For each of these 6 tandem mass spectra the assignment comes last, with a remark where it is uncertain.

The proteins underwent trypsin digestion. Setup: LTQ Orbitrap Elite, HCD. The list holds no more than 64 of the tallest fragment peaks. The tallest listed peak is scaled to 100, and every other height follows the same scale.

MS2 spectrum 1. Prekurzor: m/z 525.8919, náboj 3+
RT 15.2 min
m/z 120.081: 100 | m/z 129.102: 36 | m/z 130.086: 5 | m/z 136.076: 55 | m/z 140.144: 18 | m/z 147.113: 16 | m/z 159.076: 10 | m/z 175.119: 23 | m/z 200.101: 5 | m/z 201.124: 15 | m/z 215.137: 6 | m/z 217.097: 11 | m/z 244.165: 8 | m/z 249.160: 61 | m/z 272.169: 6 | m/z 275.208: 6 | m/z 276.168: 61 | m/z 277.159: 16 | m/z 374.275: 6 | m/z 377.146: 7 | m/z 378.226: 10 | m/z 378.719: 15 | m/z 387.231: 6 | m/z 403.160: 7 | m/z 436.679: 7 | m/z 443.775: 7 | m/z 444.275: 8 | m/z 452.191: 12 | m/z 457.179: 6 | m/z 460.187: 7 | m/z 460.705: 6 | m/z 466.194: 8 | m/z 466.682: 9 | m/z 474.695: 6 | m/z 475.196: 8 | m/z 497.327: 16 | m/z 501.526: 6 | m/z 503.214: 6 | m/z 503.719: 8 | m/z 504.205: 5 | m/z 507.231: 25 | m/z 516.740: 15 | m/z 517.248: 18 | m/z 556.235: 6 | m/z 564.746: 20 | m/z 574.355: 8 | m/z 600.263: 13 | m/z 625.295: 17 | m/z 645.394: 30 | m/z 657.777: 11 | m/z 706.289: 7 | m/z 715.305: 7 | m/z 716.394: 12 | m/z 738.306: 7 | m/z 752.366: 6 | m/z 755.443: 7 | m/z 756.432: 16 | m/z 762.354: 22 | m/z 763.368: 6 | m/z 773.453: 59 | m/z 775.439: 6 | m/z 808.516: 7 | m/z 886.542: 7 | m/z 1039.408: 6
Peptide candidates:
#1 FNDAN[Deamidated]GGHHSFDTR (99%)
PTMs: deamidation on N5 | Elemental formula: C66H90N22O24 | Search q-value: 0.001
Ions assigned:
m/z 120.081: 100 [Imm-F] | m/z 129.102: 36 [?] | m/z 130.086: 5 [?] | m/z 136.076: 55 [?] | m/z 140.144: 18 [?] | m/z 147.113: 16 [?] | m/z 159.076: 10 [?] | m/z 175.119: 23 [y1] | m/z 200.101: 5 [?] | m/z 201.124: 15 [?] | m/z 215.137: 6 [?] | m/z 217.097: 11 [?] | m/z 244.165: 8 [?] | m/z 249.160: 61 [?] | m/z 272.169: 6 [?] | m/z 275.208: 6 [?] | m/z 276.168: 61 [y2] | m/z 277.159: 16 [?] | m/z 374.275: 6 [?] | m/z 377.146: 7 [b3] | m/z 378.226: 10 [?] | m/z 378.719: 15 [?] | m/z 387.231: 6 [?] | m/z 403.160: 7 [?] | m/z 436.679: 7 [?] | m/z 443.775: 7 [?] | m/z 444.275: 8 [?] | m/z 452.191: 12 [?] | m/z 457.179: 6 [?] | m/z 460.187: 7 [?] | m/z 460.705: 6 [?] | m/z 466.194: 8 [?] | m/z 466.682: 9 [?] | m/z 474.695: 6 [?] | m/z 475.196: 8 [?] | m/z 497.327: 16 [?] | m/z 501.526: 6 [?] | m/z 503.214: 6 [?] | m/z 503.719: 8 [?] | m/z 504.205: 5 [?] | m/z 507.231: 25 [y9++] | m/z 516.740: 15 [?] | m/z 517.248: 18 [?] | m/z 556.235: 6 [y10-NH3++] | m/z 564.746: 20 [y10++] | m/z 574.355: 8 [?] | m/z 600.263: 13 [y11++] | m/z 625.295: 17 [y5] | m/z 645.394: 30 [?] | m/z 657.777: 11 [y12++] | m/z 706.289: 7 [y13-NH3++] | m/z 715.305: 7 [?] | m/z 716.394: 12 [?] | m/z 738.306: 7 [?] | m/z 752.366: 6 [?] | m/z 755.443: 7 [?] | m/z 756.432: 16 [?] | m/z 762.354: 22 [y6] | m/z 763.368: 6 [?] | m/z 773.453: 59 [?] | m/z 775.439: 6 [?] | m/z 808.516: 7 [?] | m/z 886.542: 7 [?] | m/z 1039.408: 6 [?]

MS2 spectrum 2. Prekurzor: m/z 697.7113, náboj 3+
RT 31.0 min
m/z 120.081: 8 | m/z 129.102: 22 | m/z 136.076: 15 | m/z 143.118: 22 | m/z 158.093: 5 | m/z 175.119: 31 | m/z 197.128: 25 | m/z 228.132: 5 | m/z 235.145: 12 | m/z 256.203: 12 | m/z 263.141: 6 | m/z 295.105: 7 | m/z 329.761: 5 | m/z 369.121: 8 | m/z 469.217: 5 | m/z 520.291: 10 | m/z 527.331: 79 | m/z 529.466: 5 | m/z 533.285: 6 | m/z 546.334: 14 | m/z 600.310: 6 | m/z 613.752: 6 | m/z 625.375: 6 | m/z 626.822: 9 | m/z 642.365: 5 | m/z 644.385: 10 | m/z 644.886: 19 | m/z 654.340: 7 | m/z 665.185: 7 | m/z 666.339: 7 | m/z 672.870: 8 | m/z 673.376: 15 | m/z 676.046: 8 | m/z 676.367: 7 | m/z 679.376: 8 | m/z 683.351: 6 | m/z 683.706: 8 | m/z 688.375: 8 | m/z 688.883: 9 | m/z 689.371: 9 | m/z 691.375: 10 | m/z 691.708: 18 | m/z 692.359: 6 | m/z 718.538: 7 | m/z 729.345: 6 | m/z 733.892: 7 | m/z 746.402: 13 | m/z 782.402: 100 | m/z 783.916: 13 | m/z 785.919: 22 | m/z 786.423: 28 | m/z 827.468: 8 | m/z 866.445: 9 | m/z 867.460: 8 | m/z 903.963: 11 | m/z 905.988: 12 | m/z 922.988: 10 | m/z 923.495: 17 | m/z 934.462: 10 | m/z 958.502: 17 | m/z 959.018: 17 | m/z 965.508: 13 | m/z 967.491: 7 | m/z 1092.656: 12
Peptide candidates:
#1 VYTRPEAFSQIRDPALAR selected as M+1 (90%)
PTMs: none | Elemental formula: C93H148N28O27 | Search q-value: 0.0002
Ions assigned:
m/z 120.081: 8 [Imm-F] | m/z 129.102: 22 [?] | m/z 136.076: 15 [Imm-Y] | m/z 143.118: 22 [?] | m/z 158.093: 5 [y1-NH3] | m/z 175.119: 31 [y1] | m/z 197.128: 25 [?] | m/z 228.132: 5 [?] | m/z 235.145: 12 [a2] | m/z 256.203: 12 [?] | m/z 263.141: 6 [b2] | m/z 295.105: 7 [?] | m/z 329.761: 5 [?] | m/z 369.121: 8 [?] | m/z 469.217: 5 [?] | m/z 520.291: 10 [b4] | m/z 527.331: 79 [y5] | m/z 529.466: 5 [?] | m/z 533.285: 6 [?] | m/z 546.334: 14 [?] | m/z 600.310: 6 [b5-NH3] | m/z 613.752: 6 [?] | m/z 625.375: 6 [?] | m/z 626.822: 9 [?] | m/z 642.365: 5 [y6] | m/z 644.385: 10 [?] | m/z 644.886: 19 [?] | m/z 654.340: 7 [?] | m/z 665.185: 7 [?] | m/z 666.339: 7 [?] | m/z 672.870: 8 [y12++] | m/z 673.376: 15 [y12++ 13C] | m/z 676.046: 8 [?] | m/z 676.367: 7 [?] | m/z 679.376: 8 [?] | m/z 683.351: 6 [?] | m/z 683.706: 8 [?] | m/z 688.375: 8 [?] | m/z 688.883: 9 [?] | m/z 689.371: 9 [?] | m/z 691.375: 10 [parent-H2O+++] | m/z 691.708: 18 [parent-NH3+++] | m/z 692.359: 6 [?] | m/z 718.538: 7 [?] | m/z 729.345: 6 [b6-NH3] | m/z 733.892: 7 [?] | m/z 746.402: 13 [?] | m/z 782.402: 100 [b13++] | m/z 783.916: 13 [?] | m/z 785.919: 22 [y14++] | m/z 786.423: 28 [y14++ 13C] | m/z 827.468: 8 [?] | m/z 866.445: 9 [b15++] | m/z 867.460: 8 [?] | m/z 903.963: 11 [?] | m/z 905.988: 12 [y16-NH3++] | m/z 922.988: 10 [b16++] | m/z 923.495: 17 [b16++ 13C] | m/z 934.462: 10 [?] | m/z 958.502: 17 [b17++] | m/z 959.018: 17 [?] | m/z 965.508: 13 [?] | m/z 967.491: 7 [?] | m/z 1092.656: 12 [?]

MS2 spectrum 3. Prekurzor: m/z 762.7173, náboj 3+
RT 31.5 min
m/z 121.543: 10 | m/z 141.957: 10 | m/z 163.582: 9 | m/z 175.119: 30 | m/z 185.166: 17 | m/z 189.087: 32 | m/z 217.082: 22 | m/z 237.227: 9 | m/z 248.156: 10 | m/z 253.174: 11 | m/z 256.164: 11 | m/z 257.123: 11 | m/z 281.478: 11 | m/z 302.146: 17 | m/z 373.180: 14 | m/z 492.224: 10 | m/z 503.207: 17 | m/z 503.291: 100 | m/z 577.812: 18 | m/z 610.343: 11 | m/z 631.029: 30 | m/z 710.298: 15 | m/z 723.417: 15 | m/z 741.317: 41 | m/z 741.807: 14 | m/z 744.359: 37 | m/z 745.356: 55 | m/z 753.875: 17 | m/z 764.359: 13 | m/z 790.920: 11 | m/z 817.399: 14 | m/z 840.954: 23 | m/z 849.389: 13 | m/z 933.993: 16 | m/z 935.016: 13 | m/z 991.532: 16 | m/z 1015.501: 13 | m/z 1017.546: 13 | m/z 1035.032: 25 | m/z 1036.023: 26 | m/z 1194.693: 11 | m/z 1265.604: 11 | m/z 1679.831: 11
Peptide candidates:
#1 SESDSVTQQEKETLLAHLNR selected as M+1 (90%)
PTMs: none | Elemental formula: C94H157N29O37 | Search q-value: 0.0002
Ions assigned:
m/z 121.543: 10 [?] | m/z 141.957: 10 [?] | m/z 163.582: 9 [?] | m/z 175.119: 30 [y1] | m/z 185.166: 17 [?] | m/z 189.087: 32 [a2] | m/z 217.082: 22 [b2] | m/z 237.227: 9 [?] | m/z 248.156: 10 [?] | m/z 253.174: 11 [?] | m/z 256.164: 11 [?] | m/z 257.123: 11 [?] | m/z 281.478: 11 [?] | m/z 302.146: 17 [?] | m/z 373.180: 14 [?] | m/z 492.224: 10 [?] | m/z 503.207: 17 [?] | m/z 503.291: 100 [?] | m/z 577.812: 18 [?] | m/z 610.343: 11 [y5] | m/z 631.029: 30 [?] | m/z 710.298: 15 [?] | m/z 723.417: 15 [y6] | m/z 741.317: 41 [?] | m/z 741.807: 14 [?] | m/z 744.359: 37 [?] | m/z 745.356: 55 [?] | m/z 753.875: 17 [?] | m/z 764.359: 13 [?] | m/z 790.920: 11 [?] | m/z 817.399: 14 [?] | m/z 840.954: 23 [y14++] | m/z 849.389: 13 [?] | m/z 933.993: 16 [?] | m/z 935.016: 13 [?] | m/z 991.532: 16 [?] | m/z 1015.501: 13 [?] | m/z 1017.546: 13 [?] | m/z 1035.032: 25 [y18++] | m/z 1036.023: 26 [?] | m/z 1194.693: 11 [y10] | m/z 1265.604: 11 [?] | m/z 1679.831: 11 [?]

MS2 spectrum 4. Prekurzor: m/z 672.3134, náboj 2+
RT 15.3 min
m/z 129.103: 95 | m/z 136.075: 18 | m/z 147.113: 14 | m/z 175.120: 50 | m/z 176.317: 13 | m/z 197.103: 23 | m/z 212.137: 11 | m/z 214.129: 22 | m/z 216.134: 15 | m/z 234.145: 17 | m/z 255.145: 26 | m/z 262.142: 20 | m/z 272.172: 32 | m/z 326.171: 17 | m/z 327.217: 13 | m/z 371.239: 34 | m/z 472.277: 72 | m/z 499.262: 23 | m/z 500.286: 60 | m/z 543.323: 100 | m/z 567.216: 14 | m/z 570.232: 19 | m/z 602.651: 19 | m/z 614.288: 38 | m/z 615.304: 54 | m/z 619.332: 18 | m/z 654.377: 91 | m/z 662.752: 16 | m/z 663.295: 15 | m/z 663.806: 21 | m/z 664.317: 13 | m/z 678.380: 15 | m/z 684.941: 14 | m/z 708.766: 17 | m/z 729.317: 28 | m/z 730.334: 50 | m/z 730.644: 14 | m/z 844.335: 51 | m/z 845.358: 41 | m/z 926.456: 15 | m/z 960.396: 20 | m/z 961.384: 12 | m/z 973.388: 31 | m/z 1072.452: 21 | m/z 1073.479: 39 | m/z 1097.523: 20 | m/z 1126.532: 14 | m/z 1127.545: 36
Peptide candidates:
#1 [Carbamidomethyl]-GRLDDDDEVPR (55%)
#2 GRLD[Carbamidomethyl]DDDEVPR (10%)
The site of the modification is ambiguous.
Ions assigned (best match):
m/z 129.103: 95 [?] | m/z 136.075: 18 [?] | m/z 147.113: 14 [?] | m/z 175.120: 50 [y1] | m/z 176.317: 13 [?] | m/z 197.103: 23 [?] | m/z 212.137: 11 [?] | m/z 214.129: 22 [?] | m/z 216.134: 15 [?] | m/z 234.145: 17 [?] | m/z 255.145: 26 [y2-NH3] | m/z 262.142: 20 [?] | m/z 272.172: 32 [y2] | m/z 326.171: 17 [internal-EVP] | m/z 327.217: 13 [?] | m/z 371.239: 34 [y3] | m/z 472.277: 72 [?] | m/z 499.262: 23 [b4] | m/z 500.286: 60 [y4] | m/z 543.323: 100 [?] | m/z 567.216: 14 [?] | m/z 570.232: 19 [?] | m/z 602.651: 19 [?] | m/z 614.288: 38 [b5] | m/z 615.304: 54 [y5] | m/z 619.332: 18 [?] | m/z 654.377: 91 [?] | m/z 662.752: 16 [?] | m/z 663.295: 15 [parent-H2O++] | m/z 663.806: 21 [parent-NH3++] | m/z 664.317: 13 [?] | m/z 678.380: 15 [?] | m/z 684.941: 14 [?] | m/z 708.766: 17 [?] | m/z 729.317: 28 [b6] | m/z 730.334: 50 [y6] | m/z 730.644: 14 [?] | m/z 844.335: 51 [b7] | m/z 845.358: 41 [y7] | m/z 926.456: 15 [?] | m/z 960.396: 20 [y8] | m/z 961.384: 12 [?] | m/z 973.388: 31 [b8] | m/z 1072.452: 21 [b9] | m/z 1073.479: 39 [y9] | m/z 1097.523: 20 [?] | m/z 1126.532: 14 [?] | m/z 1127.545: 36 [?]

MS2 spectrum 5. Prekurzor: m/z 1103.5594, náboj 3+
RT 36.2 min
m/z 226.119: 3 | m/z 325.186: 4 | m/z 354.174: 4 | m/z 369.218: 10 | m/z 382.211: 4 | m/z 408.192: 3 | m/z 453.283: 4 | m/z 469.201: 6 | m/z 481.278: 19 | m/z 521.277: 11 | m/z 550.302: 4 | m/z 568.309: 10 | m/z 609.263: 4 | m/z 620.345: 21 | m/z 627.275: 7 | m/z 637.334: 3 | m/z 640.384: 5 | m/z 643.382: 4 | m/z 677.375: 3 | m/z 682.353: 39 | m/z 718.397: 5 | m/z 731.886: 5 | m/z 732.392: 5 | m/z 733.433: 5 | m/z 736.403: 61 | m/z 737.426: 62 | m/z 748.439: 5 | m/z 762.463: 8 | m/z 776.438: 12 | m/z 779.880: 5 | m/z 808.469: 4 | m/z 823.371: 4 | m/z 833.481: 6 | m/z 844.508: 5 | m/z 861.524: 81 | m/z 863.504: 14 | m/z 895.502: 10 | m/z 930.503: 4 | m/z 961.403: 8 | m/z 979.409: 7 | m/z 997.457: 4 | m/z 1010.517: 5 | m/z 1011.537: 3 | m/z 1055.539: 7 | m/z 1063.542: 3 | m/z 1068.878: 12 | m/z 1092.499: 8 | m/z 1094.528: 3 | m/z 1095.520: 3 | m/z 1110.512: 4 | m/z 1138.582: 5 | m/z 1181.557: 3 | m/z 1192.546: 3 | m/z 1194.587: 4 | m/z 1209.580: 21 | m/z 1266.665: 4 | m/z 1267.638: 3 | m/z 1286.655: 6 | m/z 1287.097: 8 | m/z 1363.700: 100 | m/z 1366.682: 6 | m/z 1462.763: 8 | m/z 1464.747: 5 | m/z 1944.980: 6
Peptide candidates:
#1 VGPAGVSPAPPPNNTDSSSLVPGAQDSAPPGPTLR selected as M+1 (90%)
PTMs: none | Elemental formula: C142H227N41O50 | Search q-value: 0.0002
Ions assigned:
m/z 226.119: 3 [internal-GPA] | m/z 325.186: 4 [b4] | m/z 354.174: 4 [?] | m/z 369.218: 10 [y7++] | m/z 382.211: 4 [b5] | m/z 408.192: 3 [?] | m/z 453.283: 4 [a6] | m/z 469.201: 6 [?] | m/z 481.278: 19 [b6] | m/z 521.277: 11 [?] | m/z 550.302: 4 [b7-H2O] | m/z 568.309: 10 [b7] | m/z 609.263: 4 [?] | m/z 620.345: 21 [?] | m/z 627.275: 7 [?] | m/z 637.334: 3 [?] | m/z 640.384: 5 [y6] | m/z 643.382: 4 [?] | m/z 677.375: 3 [?] | m/z 682.353: 39 [y14++] | m/z 718.397: 5 [b9-H2O] | m/z 731.886: 5 [y15++] | m/z 732.392: 5 [y15++ 13C] | m/z 733.433: 5 [?] | m/z 736.403: 61 [b9] | m/z 737.426: 62 [y7] | m/z 748.439: 5 [?] | m/z 762.463: 8 [?] | m/z 776.438: 12 [?] | m/z 779.880: 5 [?] | m/z 808.469: 4 [y8] | m/z 823.371: 4 [?] | m/z 833.481: 6 [?] | m/z 844.508: 5 [?] | m/z 861.524: 81 [?] | m/z 863.504: 14 [?] | m/z 895.502: 10 [y9] | m/z 930.503: 4 [b11] | m/z 961.403: 8 [?] | m/z 979.409: 7 [?] | m/z 997.457: 4 [?] | m/z 1010.517: 5 [y10] | m/z 1011.537: 3 [?] | m/z 1055.539: 7 [?] | m/z 1063.542: 3 [?] | m/z 1068.878: 12 [?] | m/z 1092.499: 8 [?] | m/z 1094.528: 3 [?] | m/z 1095.520: 3 [?] | m/z 1110.512: 4 [?] | m/z 1138.582: 5 [y11] | m/z 1181.557: 3 [?] | m/z 1192.546: 3 [?] | m/z 1194.587: 4 [?] | m/z 1209.580: 21 [?] | m/z 1266.665: 4 [y13] | m/z 1267.638: 3 [?] | m/z 1286.655: 6 [y26++] | m/z 1287.097: 8 [?] | m/z 1363.700: 100 [y14] | m/z 1366.682: 6 [?] | m/z 1462.763: 8 [y15] | m/z 1464.747: 5 [?] | m/z 1944.980: 6 [b21]

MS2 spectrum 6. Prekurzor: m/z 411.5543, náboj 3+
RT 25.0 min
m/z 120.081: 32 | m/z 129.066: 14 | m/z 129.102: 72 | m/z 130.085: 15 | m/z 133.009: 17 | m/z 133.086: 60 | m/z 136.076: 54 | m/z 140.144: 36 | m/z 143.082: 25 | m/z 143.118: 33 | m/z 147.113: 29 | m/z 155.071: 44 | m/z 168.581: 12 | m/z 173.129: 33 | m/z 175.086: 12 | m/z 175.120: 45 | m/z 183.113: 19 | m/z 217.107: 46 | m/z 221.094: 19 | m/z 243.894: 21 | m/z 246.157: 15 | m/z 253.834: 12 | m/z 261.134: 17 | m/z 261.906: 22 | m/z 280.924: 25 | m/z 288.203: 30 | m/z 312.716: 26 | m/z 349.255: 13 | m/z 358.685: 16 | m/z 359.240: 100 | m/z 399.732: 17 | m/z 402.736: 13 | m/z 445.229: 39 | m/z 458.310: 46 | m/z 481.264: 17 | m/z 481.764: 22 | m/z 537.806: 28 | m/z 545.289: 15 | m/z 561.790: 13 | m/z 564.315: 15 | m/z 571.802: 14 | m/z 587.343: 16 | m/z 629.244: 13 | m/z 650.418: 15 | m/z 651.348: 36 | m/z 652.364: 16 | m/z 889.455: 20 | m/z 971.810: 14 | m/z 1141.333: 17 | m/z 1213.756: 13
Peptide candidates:
#1 AATVTHSFEIR selected as M+1 (99%)
PTMs: none | Elemental formula: C54H86N16O17 | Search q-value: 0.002
Ions assigned:
m/z 120.081: 32 [Imm-F] | m/z 129.066: 14 [?] | m/z 129.102: 72 [?] | m/z 130.085: 15 [?] | m/z 133.009: 17 [?] | m/z 133.086: 60 [?] | m/z 136.076: 54 [?] | m/z 140.144: 36 [?] | m/z 143.082: 25 [b2] | m/z 143.118: 33 [?] | m/z 147.113: 29 [?] | m/z 155.071: 44 [?] | m/z 168.581: 12 [?] | m/z 173.129: 33 [?] | m/z 175.086: 12 [?] | m/z 175.120: 45 [y1] | m/z 183.113: 19 [?] | m/z 217.107: 46 [?] | m/z 221.094: 19 [?] | m/z 243.894: 21 [?] | m/z 246.157: 15 [?] | m/z 253.834: 12 [?] | m/z 261.134: 17 [?] | m/z 261.906: 22 [?] | m/z 280.924: 25 [?] | m/z 288.203: 30 [y2] | m/z 312.716: 26 [?] | m/z 349.255: 13 [?] | m/z 358.685: 16 [?] | m/z 359.240: 100 [?] | m/z 399.732: 17 [?] | m/z 402.736: 13 [?] | m/z 445.229: 39 [y7++] | m/z 458.310: 46 [?] | m/z 481.264: 17 [?] | m/z 481.764: 22 [?] | m/z 537.806: 28 [?] | m/z 545.289: 15 [y9++] | m/z 561.790: 13 [?] | m/z 564.315: 15 [y4] | m/z 571.802: 14 [y10-H2O++] | m/z 587.343: 16 [?] | m/z 629.244: 13 [?] | m/z 650.418: 15 [?] | m/z 651.348: 36 [y5] | m/z 652.364: 16 [?] | m/z 889.455: 20 [y7] | m/z 971.810: 14 [?] | m/z 1141.333: 17 [?] | m/z 1213.756: 13 [?]